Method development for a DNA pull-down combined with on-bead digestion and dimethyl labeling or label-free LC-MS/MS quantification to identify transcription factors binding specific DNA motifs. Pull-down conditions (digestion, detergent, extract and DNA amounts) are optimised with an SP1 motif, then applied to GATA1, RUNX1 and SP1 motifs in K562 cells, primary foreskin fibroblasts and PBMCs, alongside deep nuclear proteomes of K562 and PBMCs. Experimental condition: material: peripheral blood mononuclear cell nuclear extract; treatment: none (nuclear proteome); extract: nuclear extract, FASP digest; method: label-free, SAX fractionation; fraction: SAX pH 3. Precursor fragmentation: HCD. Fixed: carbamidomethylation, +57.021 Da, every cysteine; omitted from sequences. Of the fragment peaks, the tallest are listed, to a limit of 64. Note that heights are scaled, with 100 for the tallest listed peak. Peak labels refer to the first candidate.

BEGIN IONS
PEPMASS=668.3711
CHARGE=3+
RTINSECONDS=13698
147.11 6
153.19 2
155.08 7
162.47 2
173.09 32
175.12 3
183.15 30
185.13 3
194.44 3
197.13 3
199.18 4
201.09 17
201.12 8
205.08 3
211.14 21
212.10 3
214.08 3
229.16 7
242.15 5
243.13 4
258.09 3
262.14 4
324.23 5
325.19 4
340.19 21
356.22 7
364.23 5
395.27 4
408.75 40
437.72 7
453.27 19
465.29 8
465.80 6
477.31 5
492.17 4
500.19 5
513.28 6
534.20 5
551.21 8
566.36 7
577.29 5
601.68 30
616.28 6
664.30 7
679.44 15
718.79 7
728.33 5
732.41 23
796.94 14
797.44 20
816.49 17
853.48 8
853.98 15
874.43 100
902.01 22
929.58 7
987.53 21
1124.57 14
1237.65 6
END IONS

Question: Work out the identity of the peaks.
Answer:
mz,ion
147.11,y1
173.09,a2
183.15,int(PL-CO)
201.09,b2
211.14,int(PL)
243.13,int(LE)
262.14,y2
324.23,int(LPL)
340.19,int(EPL)
356.22,int(LEI)
364.23,int(ILH)
437.72,y7 2+
453.27,int(PLEI)
551.21,y4
566.36,int(PLEII)
601.68,y15 3+
664.30,y5
679.44,int(PLEIIL)
728.33,int(PLLCED)
732.41,y12 2+
796.94,y13 2+
797.44,y13 2+ M+1
853.48,y14 2+
853.98,y14 2+ M+1
874.43,y7
902.01,y15 2+
987.53,y8
1124.57,y9
1237.65,y10

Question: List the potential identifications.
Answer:
- AEPLEIILHLPLLCEDK (confidence 0.99)